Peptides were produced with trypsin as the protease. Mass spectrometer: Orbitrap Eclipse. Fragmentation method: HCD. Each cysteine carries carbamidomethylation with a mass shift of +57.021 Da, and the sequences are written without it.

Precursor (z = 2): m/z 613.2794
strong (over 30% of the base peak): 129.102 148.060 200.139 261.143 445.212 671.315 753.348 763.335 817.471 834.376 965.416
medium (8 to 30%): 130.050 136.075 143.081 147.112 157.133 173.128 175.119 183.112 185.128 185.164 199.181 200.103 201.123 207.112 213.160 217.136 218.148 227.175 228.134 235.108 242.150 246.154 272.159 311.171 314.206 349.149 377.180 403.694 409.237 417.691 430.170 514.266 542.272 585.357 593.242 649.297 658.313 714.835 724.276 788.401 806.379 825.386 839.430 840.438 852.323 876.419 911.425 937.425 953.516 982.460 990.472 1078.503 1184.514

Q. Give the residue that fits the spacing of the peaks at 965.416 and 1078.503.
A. The gap comes to 113.087. The residue that fits is leucine or isoleucine (L/I), residue mass 113.084.

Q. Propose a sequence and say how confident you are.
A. IQYHEYMLE (confidence 99%)

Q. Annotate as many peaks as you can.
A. 148.060 (y(1)); 261.143 (y(2)); 242.150 (b(2)); 542.272 (b(4)); 671.315 (b(5)); 834.376 (b(6)); 417.691 (b(6)^2); 965.416 (b(7)); 1078.503 (b(8)); 130.050 (y(1)-H2O); 806.379 (a(6)); 937.425 (a(7)); 430.170 (internal-YHE); 136.075 (Imm-Y)

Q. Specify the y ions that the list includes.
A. y1 and y2.